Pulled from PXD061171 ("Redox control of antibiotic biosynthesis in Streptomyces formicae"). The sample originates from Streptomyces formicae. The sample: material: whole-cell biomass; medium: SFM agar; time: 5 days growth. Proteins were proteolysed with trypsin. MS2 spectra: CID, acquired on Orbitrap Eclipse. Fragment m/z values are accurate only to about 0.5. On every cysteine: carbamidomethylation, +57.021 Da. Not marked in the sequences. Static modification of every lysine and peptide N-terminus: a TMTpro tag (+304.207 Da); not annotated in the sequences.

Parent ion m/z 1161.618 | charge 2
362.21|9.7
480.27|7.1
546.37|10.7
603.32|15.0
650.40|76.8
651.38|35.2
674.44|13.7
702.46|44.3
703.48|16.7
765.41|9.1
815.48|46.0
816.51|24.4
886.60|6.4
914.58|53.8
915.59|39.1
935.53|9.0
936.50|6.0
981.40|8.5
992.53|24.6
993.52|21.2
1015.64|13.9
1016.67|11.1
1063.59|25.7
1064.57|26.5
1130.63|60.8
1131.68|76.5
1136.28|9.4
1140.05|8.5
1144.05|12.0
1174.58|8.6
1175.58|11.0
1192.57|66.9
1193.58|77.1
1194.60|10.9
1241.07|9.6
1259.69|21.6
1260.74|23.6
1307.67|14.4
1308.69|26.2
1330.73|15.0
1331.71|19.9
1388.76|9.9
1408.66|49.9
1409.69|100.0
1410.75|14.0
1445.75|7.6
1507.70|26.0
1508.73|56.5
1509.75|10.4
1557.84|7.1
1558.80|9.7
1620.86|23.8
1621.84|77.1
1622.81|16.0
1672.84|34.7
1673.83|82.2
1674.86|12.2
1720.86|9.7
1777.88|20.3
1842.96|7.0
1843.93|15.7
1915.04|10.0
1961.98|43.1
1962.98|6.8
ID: GPSGVLVTDEAGGLDAVAYAR
Confidence: very high
Modified residues: only the fixed ones | Explained intensity: 50% | Bond coverage: 14 of 20 | Measured neutral mass: 2321.221 Da | Order taken from the database: P2-S3, G13-L14, A16-V17, A18-R21
Fragment ions: 480.27 = y4; 650.40 = y6; 765.41 = y7; 935.53 = y9; 992.53 = y10; 1063.59 = y11; 1192.57 = y12; 1307.67 = y13; 1408.66 = y14; 1507.70 = y15; 1620.86 = y16; 362.21 = b1; 546.37 = b3; 603.32 = b4; 702.46 = b5; 815.48 = b6; 914.58 = b7; 1015.64 = b8; 1130.63 = b9; 1259.69 = b10; 1330.73 = b11; 1557.84 = b14; 1672.84 = b15; 1842.96 = b17; 1174.58 = y12-H2O; 1175.58 = y12-NH3; 674.44 = a5; 886.60 = a7; 651.38 = y6 M+1; 703.48 = b5 M+1; 816.51 = b6 M+1; 915.59 = b7 M+1; 936.50 = y9 M+1; 1016.67 = b8 M+1